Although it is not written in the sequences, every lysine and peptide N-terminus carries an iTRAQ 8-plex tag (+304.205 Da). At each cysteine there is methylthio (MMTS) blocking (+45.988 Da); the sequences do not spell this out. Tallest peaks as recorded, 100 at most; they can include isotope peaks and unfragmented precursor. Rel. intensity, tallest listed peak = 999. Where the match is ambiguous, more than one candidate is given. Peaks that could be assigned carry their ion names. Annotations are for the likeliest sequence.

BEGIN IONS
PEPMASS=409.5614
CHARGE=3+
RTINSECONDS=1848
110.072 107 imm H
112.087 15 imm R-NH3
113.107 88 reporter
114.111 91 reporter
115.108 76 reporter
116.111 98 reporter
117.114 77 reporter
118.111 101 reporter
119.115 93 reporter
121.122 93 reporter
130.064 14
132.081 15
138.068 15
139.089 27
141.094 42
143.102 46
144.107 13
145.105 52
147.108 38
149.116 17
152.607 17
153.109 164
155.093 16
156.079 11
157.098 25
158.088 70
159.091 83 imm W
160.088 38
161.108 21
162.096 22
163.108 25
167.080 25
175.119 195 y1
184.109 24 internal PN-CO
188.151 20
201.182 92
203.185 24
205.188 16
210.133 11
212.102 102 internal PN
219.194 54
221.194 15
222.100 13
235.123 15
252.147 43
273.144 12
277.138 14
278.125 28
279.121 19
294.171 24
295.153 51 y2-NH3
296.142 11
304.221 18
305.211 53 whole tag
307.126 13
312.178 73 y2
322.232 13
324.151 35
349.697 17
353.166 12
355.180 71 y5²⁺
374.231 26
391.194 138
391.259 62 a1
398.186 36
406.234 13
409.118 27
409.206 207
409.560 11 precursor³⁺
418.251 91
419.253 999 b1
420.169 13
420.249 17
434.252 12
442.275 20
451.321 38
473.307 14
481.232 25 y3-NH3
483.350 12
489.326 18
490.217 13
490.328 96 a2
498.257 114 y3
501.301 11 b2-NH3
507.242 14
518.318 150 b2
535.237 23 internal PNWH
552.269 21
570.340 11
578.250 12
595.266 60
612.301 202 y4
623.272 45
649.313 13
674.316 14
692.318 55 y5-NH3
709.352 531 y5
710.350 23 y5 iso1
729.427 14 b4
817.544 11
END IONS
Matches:
1. NVPNWHR	0.99
Elemental formula: C48[13C]7H83N18[15N]O13; Mass error: +0.1 ppm; Bonds covered: 6 of 6; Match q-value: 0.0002; From protein: GTP-binding nuclear protein Ran (RAN, P62826)

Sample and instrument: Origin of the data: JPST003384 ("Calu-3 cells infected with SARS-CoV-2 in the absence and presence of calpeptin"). The sample was obtained from Homo sapiens. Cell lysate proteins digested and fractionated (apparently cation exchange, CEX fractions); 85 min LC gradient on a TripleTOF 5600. Conditions of this sample: strain: Calu-3; material: cells. For digestion, trypsin was used. Data were collected on TripleTOF 5600.